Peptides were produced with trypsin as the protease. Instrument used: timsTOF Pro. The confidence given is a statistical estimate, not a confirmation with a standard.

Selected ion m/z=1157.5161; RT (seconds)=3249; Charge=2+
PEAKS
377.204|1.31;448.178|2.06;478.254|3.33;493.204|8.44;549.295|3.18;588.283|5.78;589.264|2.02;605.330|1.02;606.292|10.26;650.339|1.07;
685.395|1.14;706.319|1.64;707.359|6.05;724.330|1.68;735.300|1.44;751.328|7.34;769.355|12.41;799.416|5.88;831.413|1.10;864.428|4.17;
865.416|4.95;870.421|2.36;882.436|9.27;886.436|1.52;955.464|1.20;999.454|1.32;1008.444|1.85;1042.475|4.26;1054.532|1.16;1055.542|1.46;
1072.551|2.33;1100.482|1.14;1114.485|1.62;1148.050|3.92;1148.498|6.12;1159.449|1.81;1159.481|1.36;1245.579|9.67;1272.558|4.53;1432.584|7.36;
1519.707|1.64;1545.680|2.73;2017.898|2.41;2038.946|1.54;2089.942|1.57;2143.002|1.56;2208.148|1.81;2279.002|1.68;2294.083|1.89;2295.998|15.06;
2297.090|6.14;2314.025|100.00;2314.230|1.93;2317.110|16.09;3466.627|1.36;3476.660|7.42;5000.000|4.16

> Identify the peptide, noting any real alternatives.
  NYNTLYIC[Carbamidomethyl]GTDEYGTATETK [0.99]

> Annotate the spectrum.
2314.025 precursor
769.355 b6
606.292 b5
882.436 b7
493.204 b4
1432.584 y13
1148.498 precursor-H2O(2+)
707.359 y7
588.283 b5-H2O
865.416 b7-NH3
1272.558 y12
1042.475 b8
864.428 b7-H2O
478.254 y4
549.295 y5
1545.680 y14
870.421 y8
589.264 b5-NH3
1114.485 y10
999.454 y9
377.204 y3
1100.482 y19(2+)
650.339 y6